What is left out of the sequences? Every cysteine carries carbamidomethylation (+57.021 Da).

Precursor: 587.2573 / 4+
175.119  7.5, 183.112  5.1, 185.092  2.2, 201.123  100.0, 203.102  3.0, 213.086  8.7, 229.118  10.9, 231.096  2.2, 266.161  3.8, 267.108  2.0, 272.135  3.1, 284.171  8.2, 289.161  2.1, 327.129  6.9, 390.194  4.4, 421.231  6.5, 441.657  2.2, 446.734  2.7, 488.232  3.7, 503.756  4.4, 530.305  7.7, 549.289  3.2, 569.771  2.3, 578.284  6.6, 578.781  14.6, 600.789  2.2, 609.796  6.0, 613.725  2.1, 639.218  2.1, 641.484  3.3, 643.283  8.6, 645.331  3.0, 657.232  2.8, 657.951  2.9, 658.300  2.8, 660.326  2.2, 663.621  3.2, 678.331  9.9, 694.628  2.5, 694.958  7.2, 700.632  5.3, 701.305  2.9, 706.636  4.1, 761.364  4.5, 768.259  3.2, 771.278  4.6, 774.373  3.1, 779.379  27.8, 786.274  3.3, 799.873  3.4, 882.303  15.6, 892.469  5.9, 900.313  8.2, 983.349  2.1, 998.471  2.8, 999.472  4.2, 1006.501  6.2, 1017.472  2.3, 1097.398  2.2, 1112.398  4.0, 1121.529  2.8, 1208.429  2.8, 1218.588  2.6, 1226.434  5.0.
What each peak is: y(2)+ +HK at 284.171 | y(3)+ +H at 421.231 | y(4)+ +Q at 549.289 | y(5)+ +E at 678.331 | y(6)+ +T at 779.379 | y(6)++ at 390.194 | y(7)+ +L at 892.469 | y(7)++ at 446.734 | y(8)+ +N at 1006.501 | y(8)++ at 503.756 | y(9)+ +D at 1121.529 | y(10)+ +P at 1218.588 | y(10)++ at 609.796 | y(13)++ +HEN at 799.873 | y(16)+++ +TCE at 663.621 | y(17)+++ +E at 706.636 | b(2)+ +DI at 229.118 | y(2)-H2O+ at 266.161 | y(5)-H2O+ at 660.326 | y(6)-H2O+ at 761.364 | y(10)-H2O++ at 600.789 | y(11)-NH3++ at 658.300 | a(2)+ at 201.123 | internal PD-CO at 185.092 | internal ET-CO at 203.102 | internal PD at 213.086 | internal ET at 231.096 | internal EH at 267.108 | internal NPD at 327.129
First choice: DIETCEHENPDNLTEQHHK (prob. 0.99)
Modifications: only the fixed ones
Theoretical neutral mass: 2344.9979 Da
Bonds covered: 12 of 18
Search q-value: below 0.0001
Protein match: Uncharacterized protein (LOC100688321, A0A8C0PT96)
Taxon: Canis lupus
Observed mass: 2345.000 Da
Residues whose order the peaks leave open: D1-I2, T4-E6, H7-N9, H18-K19

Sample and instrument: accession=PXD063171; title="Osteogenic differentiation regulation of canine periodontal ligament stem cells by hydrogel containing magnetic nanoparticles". The material is from Canis lupus lupus. enzyme=trypsin. For these measurements the instrument was Q Exactive.